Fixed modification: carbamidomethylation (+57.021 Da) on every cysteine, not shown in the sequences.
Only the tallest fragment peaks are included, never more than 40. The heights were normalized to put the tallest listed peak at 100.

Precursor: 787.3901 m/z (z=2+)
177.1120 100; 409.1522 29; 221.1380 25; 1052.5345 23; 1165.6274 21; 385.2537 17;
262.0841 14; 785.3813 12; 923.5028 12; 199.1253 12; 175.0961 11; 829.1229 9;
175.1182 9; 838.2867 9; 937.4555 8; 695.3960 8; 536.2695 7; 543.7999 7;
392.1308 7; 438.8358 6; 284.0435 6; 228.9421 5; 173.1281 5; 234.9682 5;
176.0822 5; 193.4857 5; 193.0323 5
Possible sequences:
* M(+15.99)NFLEDLFYPLR	0.99
Mods: oxidation on M1 | Molecular formula: C74H108N16O20S | Calculated mass: 1572.7647 Da | Precursor mass error: +0.6 ppm | Precursor neutral mass: 1572.766 Da | Residues whose order the peaks leave open: M1-N2, D6-Y9, P10-L11
Peak assignments: 175.1182: y1+, 262.0841: b2+, 385.2537: y3+, 392.1308: b3-NH3+, 409.1522: b3+, 923.5028: y7+, 1052.5345: y8+, 1165.6274: y9+

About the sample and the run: The peptides come from proteins digested with trypsin.